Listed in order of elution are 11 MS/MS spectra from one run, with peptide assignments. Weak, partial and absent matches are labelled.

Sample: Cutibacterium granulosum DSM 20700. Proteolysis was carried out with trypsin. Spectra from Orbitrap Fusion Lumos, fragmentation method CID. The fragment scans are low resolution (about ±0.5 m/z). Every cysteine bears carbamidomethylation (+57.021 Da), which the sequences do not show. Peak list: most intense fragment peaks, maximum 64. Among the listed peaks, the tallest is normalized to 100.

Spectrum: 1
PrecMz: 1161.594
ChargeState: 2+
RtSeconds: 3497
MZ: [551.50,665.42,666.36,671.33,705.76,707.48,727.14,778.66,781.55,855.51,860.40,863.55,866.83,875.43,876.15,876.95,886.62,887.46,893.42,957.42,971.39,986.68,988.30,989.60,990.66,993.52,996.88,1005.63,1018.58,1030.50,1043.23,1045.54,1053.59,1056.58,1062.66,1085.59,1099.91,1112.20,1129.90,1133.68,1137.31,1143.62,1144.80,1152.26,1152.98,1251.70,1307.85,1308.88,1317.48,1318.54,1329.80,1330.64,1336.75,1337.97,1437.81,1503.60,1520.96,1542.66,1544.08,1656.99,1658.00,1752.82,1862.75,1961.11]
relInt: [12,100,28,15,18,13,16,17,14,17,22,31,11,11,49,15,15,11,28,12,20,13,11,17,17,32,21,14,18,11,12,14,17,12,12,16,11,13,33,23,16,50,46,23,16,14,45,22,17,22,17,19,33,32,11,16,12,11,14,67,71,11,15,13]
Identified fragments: -
Top hit: unidentified

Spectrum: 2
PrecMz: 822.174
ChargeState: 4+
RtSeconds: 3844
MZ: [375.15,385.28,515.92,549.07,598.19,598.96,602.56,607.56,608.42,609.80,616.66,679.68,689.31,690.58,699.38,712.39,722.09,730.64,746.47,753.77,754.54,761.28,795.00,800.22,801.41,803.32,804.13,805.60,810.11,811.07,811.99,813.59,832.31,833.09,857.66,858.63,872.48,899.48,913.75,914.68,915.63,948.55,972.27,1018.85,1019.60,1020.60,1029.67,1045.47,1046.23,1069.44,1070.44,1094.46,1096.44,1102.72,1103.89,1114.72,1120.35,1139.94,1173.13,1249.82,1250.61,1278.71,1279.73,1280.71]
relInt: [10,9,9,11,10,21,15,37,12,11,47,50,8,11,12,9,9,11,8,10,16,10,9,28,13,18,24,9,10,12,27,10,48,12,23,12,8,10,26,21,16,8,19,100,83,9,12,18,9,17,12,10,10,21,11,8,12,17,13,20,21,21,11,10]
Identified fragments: {"761.28": "y7", "1278.71": "y12", "803.32": "y15++", "832.31": "y16++", "913.75": "y17++", "1018.85": "y19++", "679.68": "y19+++", "1069.44": "y20++", "689.31": "b5", "746.47": "b6", "948.55": "b8", "730.64": "b13++", "811.99": "b14++", "375.15": "y3-H2O", "1019.60": "a9", "1279.73": "y12 isotope"}
Top hit: YQHLFGTTVTTPLYGVEVPVIAHPAAEMDK selected as M+1, 90%
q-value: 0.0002
Protein: Valine--tRNA ligase (valS, A0A9X5LTV8)

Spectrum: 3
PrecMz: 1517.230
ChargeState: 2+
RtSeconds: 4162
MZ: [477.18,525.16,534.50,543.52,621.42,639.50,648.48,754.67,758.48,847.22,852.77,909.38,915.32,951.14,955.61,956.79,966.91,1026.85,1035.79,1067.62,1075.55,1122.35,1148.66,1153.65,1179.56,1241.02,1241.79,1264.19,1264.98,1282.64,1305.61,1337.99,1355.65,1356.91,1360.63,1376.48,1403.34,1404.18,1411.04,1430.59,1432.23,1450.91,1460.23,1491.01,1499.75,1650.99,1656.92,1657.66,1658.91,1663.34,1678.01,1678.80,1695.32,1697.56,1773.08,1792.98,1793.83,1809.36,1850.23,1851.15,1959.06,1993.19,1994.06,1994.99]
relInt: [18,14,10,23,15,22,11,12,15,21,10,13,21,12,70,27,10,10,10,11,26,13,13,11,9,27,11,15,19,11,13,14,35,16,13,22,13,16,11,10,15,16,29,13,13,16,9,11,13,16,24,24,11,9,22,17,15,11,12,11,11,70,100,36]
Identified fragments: {"543.52": "y5", "955.61": "y9", "1026.85": "y10", "1241.02": "y12", "1355.65": "y13", "1656.92": "y16", "1075.55": "b10", "1376.48": "b12", "1792.98": "b16", "956.79": "y9 isotope", "1793.83": "b16 isotope"}
Top hit: NNPGQVCPAHWDEGDDTLAPSIDLIGKI selected as M+1, 75%

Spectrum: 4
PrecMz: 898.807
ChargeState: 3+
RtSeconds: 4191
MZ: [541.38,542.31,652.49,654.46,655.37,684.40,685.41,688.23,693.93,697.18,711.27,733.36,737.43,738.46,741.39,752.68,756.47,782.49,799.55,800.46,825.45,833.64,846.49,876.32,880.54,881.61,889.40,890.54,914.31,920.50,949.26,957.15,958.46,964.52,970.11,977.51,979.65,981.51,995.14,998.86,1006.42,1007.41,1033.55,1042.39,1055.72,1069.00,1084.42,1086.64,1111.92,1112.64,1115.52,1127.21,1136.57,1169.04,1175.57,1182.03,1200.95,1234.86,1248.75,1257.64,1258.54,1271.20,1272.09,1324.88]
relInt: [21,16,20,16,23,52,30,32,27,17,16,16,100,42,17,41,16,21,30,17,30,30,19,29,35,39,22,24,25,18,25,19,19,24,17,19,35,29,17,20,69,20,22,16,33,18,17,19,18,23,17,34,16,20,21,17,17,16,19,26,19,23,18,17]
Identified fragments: {"737.43": "y6", "964.52": "y8", "1136.57": "y10", "1006.42": "y20++", "1055.72": "y21++", "684.40": "b6", "979.65": "b20++", "685.41": "b6 isotope", "738.46": "y6 isotope"}
Top hit: FPNLLVN[Deamidated]GSSGIAVGMATNIPTHNLR, 55%

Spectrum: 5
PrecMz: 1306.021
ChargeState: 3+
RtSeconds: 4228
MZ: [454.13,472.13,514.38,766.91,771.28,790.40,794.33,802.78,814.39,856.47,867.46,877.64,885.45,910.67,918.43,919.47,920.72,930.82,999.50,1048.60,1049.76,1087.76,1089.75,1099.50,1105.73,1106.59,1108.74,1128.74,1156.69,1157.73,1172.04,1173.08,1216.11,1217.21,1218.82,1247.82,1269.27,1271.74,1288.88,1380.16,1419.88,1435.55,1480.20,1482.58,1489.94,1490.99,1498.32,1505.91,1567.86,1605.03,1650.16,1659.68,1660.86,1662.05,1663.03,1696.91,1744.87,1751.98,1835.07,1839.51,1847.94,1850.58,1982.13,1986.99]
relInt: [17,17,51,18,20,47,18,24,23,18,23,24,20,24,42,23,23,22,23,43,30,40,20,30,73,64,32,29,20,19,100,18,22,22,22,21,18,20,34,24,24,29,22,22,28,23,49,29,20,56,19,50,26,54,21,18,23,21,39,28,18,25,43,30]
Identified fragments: {"514.38": "y4", "877.64": "y7", "1048.60": "y9", "1105.73": "y10", "1218.82": "y11", "1489.94": "y14", "1605.03": "y15", "1662.05": "y16", "1482.58": "y28++", "1108.74": "b12", "802.78": "b17++", "1247.82": "b38+++", "1087.76": "y10-H2O", "1049.76": "y9 isotope", "1106.59": "y10 isotope", "1490.99": "y14 isotope", "1663.03": "y16 isotope"}
Top hit: APAIATGLAVSRPDLAVFVMTGDGDALSIGGNHLIHAMR selected as M+1, 35%

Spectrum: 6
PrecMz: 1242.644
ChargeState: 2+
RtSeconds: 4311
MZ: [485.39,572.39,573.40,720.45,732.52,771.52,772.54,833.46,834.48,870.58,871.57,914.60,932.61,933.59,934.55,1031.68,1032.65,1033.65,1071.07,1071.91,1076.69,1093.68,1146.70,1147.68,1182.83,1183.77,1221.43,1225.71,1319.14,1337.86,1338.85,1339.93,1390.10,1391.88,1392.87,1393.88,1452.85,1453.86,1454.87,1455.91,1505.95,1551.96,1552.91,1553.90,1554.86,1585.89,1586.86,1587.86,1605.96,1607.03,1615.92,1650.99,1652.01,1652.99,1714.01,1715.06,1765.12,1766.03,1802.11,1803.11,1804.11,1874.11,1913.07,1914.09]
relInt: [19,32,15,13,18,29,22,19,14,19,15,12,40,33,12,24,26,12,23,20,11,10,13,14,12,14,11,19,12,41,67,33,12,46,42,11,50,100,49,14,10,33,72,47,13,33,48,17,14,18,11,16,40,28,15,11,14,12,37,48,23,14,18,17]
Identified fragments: {"485.39": "y5", "572.39": "y6", "771.52": "y8", "870.58": "y9", "1338.85": "y13", "1453.86": "y14", "1552.91": "y15", "1652.01": "y16", "1765.12": "y17", "720.45": "b7", "833.46": "b8", "932.61": "b9", "1031.68": "b10", "1146.70": "b11", "1714.01": "b16", "1913.07": "b18", "914.60": "b9-H2O", "1225.71": "b12-H2O", "573.40": "y6 isotope", "1339.93": "y13 isotope", "1454.87": "y14 isotope", "1553.90": "y15 isotope", "1652.99": "y16 isotope", "1715.06": "b16 isotope", "1766.03": "y17 isotope", "1914.09": "b18 isotope"}
Top hit: GLEYDAALVVDPEQ[Deamidated]IVAQSPGGVR, 60%; GLEYDAALVVDPEQIVAQ[Deamidated]SPGGVR, 15%

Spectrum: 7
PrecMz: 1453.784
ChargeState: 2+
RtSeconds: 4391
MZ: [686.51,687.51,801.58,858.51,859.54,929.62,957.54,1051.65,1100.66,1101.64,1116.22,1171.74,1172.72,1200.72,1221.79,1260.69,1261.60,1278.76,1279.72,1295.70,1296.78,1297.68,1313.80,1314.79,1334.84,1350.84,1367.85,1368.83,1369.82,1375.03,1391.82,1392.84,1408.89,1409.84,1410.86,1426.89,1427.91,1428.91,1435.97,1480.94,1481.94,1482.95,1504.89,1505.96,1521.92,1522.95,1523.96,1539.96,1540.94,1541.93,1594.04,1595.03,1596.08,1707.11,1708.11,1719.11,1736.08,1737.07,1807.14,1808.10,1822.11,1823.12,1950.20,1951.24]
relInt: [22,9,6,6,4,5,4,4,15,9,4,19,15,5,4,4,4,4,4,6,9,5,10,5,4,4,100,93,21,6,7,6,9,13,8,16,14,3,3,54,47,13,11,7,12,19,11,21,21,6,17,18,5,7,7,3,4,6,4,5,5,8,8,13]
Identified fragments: {"686.51": "y7", "858.51": "y9", "1100.66": "y12", "1171.74": "y13", "1367.85": "y15", "1480.94": "y16", "1594.04": "y17", "1707.11": "y18", "1822.11": "y19", "1950.20": "y21", "957.54": "b9", "1200.72": "b12", "1313.80": "b13", "1426.89": "b14", "1539.96": "b15", "1736.08": "b17", "1807.14": "b18", "1295.70": "b13-H2O", "1296.78": "b13-NH3", "1408.89": "b14-H2O", "1409.84": "b14-NH3", "1521.92": "b15-H2O", "1522.95": "b15-NH3", "1719.11": "b17-NH3", "1101.64": "y12 isotope", "1297.68": "b13-NH3 isotope", "1314.79": "b13 isotope", "1368.83": "y15 isotope", "1410.86": "b14-NH3 isotope", "1427.91": "b14 isotope", "1481.94": "y16 isotope", "1523.96": "b15-NH3 isotope", "1540.94": "b15 isotope", "1595.03": "y17 isotope", "1737.07": "b17 isotope", "1808.10": "b18 isotope"}
Top hit: STAQTLLNQGADIILPVAGNAGN[Deamidated]GALQAVK, 70%; STAQTLLNQGADIILPVAGNAGNGALQ[Deamidated]AVK, 10%

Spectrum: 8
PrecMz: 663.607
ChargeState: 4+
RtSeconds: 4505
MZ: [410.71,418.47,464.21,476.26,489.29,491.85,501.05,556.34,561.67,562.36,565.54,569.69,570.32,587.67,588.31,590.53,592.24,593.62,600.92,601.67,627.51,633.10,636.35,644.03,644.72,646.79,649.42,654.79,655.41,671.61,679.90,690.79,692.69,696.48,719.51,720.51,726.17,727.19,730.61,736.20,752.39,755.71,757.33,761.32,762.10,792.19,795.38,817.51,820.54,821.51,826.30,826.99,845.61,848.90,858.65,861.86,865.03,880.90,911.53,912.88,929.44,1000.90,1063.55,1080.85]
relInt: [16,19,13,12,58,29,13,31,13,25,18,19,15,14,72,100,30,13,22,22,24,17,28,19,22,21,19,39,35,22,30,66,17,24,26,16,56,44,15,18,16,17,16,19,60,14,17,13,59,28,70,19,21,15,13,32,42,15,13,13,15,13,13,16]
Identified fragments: {"696.48": "y6", "590.53": "y11++", "646.79": "y12++", "690.79": "y13++", "726.17": "y14++", "861.86": "y17++", "757.33": "b6", "929.44": "b8", "565.54": "b10++", "600.92": "b11++", "636.35": "b12++", "679.90": "b13++", "865.03": "b17++", "826.30": "y16++ or b24+++"}
Top hit: EGRIDWATAEAASLGSLLIEGVHVR selected as M+1, 99%
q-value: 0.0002
Protein: Alpha-ketoglutarate decarboxylase (kgd, U1F1W3)

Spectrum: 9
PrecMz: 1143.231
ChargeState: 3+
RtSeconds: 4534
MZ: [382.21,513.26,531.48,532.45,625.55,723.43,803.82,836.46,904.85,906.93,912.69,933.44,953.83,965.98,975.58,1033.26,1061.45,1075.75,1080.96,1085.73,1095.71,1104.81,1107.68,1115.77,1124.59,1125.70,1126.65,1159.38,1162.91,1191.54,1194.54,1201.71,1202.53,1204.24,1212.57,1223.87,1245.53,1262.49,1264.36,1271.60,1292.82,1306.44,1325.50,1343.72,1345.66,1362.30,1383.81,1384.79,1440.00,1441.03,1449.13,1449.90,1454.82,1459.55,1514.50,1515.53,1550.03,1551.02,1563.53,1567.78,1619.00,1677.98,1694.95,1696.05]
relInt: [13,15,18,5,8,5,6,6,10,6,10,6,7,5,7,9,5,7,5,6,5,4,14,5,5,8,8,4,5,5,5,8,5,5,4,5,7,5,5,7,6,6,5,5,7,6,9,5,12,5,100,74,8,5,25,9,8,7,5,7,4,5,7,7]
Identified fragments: {"836.46": "y7", "904.85": "y17++", "1306.44": "y25++", "1449.13": "y28++", "1514.50": "y29++", "1550.03": "y30++", "531.48": "b6", "1619.00": "b17", "933.44": "y8-H2O", "1440.00": "y28-H2O++", "382.21": "b5-H2O", "513.26": "b6-H2O", "532.45": "b6 isotope"}
Top hit: SVAAAMPTSSSLSTTLLSDLDGAVVTDGRDFADR selected as M+1, 90%
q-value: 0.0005

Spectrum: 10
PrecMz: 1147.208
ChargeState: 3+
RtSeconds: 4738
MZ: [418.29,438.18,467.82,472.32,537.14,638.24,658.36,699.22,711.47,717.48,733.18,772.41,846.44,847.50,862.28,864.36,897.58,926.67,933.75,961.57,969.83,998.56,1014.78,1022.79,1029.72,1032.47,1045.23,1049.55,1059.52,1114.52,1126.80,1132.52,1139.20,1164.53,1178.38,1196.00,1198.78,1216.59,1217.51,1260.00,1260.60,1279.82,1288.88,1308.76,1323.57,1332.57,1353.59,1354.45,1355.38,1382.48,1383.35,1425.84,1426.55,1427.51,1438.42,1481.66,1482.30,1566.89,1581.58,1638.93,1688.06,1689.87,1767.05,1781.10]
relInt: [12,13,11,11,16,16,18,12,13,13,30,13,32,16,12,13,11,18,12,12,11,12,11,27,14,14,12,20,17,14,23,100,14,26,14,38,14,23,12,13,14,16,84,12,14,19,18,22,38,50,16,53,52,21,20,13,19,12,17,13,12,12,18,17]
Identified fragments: {"998.56": "y8", "1216.59": "y10", "1196.00": "y21++", "1260.00": "y22++", "1353.59": "y24++", "1382.48": "y25++", "1425.84": "y26++", "864.36": "b9", "1049.55": "b11", "1164.53": "b12", "1332.57": "b14", "658.36": "b7-H2O", "846.44": "b9-H2O", "1032.47": "b11-NH3", "847.50": "b9-H2O isotope", "1217.51": "y10 isotope"}
Top hit: AAGELFSGMGQDPAEILATTFDMSHDEMVLVR selected as M+1, 90%
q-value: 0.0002
Protein: GTP cyclohydrolase 1 (folE, U1EYR2)

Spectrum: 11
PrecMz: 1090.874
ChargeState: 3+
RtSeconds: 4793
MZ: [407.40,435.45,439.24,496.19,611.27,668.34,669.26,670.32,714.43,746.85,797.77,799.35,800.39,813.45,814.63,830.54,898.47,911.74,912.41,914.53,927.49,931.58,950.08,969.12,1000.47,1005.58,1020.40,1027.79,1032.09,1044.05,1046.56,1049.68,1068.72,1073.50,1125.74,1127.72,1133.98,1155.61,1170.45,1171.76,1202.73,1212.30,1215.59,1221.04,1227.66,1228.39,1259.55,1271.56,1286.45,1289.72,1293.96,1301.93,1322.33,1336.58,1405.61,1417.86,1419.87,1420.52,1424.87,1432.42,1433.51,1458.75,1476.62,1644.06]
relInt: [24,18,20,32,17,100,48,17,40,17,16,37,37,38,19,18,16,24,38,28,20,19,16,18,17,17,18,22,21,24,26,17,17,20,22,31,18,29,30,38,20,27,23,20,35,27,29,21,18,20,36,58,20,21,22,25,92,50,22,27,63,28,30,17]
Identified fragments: {"439.24": "y3", "496.19": "y4", "611.27": "y5", "668.34": "y6", "1458.75": "y13", "1432.42": "y27++", "714.43": "b7", "813.45": "b8", "914.53": "b9", "1171.76": "b23++", "1228.39": "b24++", "1301.93": "b25++", "1271.56": "y11-NH3", "669.26": "y6 isotope", "814.63": "b8 isotope"}
Top hit: DAGYPPLVTPSSQIVGTQAVFNVLM[Oxidation]GN[Deamidated]GEYK selected as M+1, 85%
Protein: Oxaloacetate decarboxylase (H641_04583, U1FCV3)